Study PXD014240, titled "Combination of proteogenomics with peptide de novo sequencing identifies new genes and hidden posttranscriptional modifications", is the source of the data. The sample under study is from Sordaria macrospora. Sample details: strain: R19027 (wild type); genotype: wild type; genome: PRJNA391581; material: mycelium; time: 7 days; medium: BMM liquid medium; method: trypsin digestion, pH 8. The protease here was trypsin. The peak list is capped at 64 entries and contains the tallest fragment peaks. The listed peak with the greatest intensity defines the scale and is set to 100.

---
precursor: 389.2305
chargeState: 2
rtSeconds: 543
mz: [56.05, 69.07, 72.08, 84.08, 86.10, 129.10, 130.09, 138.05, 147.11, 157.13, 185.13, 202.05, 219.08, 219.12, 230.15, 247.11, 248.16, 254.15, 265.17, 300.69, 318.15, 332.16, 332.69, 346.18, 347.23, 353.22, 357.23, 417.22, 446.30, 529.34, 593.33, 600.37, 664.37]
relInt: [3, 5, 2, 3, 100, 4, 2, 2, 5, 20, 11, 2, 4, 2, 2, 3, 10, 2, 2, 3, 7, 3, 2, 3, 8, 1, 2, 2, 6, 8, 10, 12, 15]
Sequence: IAM[Oxidation]VVTK
Match confidence: near certain
Modifications: oxidation on M3; Elemental formula: C34H64N8O10S; Calculated monoisotopic mass: 776.4466 Da; Bonds covered: 6 of 6; Protein's organism: Sordaria macrospora; Measured neutral mass: 776.446 Da; Order not fixed by the main ion series: none
Ion assignments:
- imm V, 72.08
- imm K-NH3, 84.08
- imm L/I, 86.10
- y1-H2O, 129.10
- y1-NH3, 130.09
- y1, 147.11
- a2, 157.13
- b2, 185.13
- int(AM[Oxidation]), 219.08
- int(M[Oxidation]V-CO), 219.12
- y2-H2O, 230.15
- int(M[Oxidation]V), 247.11
- y2, 248.16
- y6-CH4SO^2, 300.69
- int(AM[Oxidation]V), 318.15
- b3, 332.16
- y6^2, 332.69
- int(M[Oxidation]VV), 346.18
- y3, 347.23
- precursor-CH4SO^2, 357.23
- int(AM[Oxidation]VV), 417.22
- y4, 446.30
- y5-CH4SO, 529.34
- y5, 593.33
- y6-CH4SO, 600.37
- y6, 664.37